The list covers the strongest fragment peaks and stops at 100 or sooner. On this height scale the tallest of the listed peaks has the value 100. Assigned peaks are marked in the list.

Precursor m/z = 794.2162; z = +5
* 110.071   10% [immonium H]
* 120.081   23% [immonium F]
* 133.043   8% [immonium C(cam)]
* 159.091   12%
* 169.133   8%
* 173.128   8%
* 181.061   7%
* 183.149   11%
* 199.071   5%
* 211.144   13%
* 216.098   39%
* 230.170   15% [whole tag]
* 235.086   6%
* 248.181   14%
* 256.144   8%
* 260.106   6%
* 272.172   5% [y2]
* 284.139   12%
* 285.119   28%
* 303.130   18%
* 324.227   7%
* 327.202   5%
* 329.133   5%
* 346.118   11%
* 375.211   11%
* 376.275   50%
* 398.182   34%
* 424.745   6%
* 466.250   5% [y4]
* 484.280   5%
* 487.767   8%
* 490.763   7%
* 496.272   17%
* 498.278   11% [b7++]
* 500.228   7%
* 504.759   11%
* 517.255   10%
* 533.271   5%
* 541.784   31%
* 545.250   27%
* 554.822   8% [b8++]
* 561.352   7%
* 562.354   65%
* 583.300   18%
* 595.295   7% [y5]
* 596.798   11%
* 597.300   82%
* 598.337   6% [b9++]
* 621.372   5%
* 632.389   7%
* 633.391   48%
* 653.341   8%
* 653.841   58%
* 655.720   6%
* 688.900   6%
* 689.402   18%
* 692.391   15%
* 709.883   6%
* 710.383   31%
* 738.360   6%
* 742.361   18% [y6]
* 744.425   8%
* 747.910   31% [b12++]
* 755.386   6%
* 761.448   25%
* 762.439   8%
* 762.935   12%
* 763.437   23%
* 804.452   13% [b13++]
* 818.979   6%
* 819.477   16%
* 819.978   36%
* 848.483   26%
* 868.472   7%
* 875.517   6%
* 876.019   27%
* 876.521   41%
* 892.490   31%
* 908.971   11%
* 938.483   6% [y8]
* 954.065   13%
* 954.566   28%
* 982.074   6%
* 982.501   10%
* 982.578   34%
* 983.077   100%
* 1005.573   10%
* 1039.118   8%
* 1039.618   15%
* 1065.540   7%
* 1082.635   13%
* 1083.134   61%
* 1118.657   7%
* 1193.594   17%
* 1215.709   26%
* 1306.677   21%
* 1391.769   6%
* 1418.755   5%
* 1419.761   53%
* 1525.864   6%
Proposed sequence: (+229.16)-DFLVGPHISLADLVAITELMHPVGGGC(+57.02)PVFEGHPR (prob. 0.90)
Chemical formula: C177[13C]4H281N46[15N]O49S2
Theoretical neutral mass: 3966.0487 Da
Error: -1.0 ppm
Intensity explained: 9%
Bonds covered: 10 of 34
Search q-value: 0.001
Source protein: Glutathione S-transferase theta-1 (Gstt1, Q64471)
Protein's organism: Mus musculus
Residues whose order the peaks leave open: D1-H7, L10-D12, V14-C27, P28-V29, G32-H33, P34-R35

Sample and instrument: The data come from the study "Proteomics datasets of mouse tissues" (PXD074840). Species sampled: Mus musculus. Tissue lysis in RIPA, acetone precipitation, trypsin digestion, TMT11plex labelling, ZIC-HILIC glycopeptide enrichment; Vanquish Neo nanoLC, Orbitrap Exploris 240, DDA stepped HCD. Experimental condition: strain: C57BL/6N; sex: male and female mixed in TMT set. Digestion of the proteins employed trypsin. Acquisition: HCD on Orbitrap Exploris 240.